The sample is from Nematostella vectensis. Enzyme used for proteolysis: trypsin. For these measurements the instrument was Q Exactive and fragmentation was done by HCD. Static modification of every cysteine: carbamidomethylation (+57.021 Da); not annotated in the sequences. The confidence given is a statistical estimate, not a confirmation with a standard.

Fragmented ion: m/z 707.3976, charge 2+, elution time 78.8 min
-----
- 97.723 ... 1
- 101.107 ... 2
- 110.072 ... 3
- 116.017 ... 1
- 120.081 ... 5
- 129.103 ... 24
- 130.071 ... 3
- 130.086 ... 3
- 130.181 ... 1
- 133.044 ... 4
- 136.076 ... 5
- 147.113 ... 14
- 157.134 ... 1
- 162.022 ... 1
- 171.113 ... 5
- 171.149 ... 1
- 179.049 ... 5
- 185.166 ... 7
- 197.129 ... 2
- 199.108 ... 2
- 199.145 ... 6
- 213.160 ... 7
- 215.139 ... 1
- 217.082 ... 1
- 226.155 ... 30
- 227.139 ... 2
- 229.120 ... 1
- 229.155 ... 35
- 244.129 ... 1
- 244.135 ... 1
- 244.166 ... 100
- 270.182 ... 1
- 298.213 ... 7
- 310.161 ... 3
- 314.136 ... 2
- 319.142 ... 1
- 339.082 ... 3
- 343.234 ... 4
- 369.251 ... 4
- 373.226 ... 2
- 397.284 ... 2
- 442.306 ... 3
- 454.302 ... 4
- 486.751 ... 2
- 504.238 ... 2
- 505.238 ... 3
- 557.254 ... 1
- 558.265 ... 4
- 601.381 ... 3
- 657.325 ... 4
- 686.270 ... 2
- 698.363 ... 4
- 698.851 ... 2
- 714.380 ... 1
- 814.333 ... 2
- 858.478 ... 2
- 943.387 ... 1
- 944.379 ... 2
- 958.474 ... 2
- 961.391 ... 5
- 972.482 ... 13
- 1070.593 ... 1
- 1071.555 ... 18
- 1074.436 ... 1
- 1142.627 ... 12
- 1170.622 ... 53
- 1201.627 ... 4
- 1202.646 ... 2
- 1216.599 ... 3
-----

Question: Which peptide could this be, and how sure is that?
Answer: IVMELRDDVVPK
Probability correct: 0.99

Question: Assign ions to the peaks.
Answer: 244.166 is y2 | 1170.622 is b10 | 226.155 is y2-H2O | 129.103 is y1-H2O | 1071.555 is b9 | 147.113 is y1 | 972.482 is b8 | 1142.627 is a10 | 185.166 is a2 | 213.160 is b2 | 199.145 is int VV | 343.234 is y3 | 1201.627 is y10 | 442.306 is y4 | 130.086 is y1-NH3 | 101.107 is imm(K) | 486.751 is b8^2 | 227.139 is y2-NH3 | 197.129 is int VP | 1070.593 is y9 | 171.149 is int VV-CO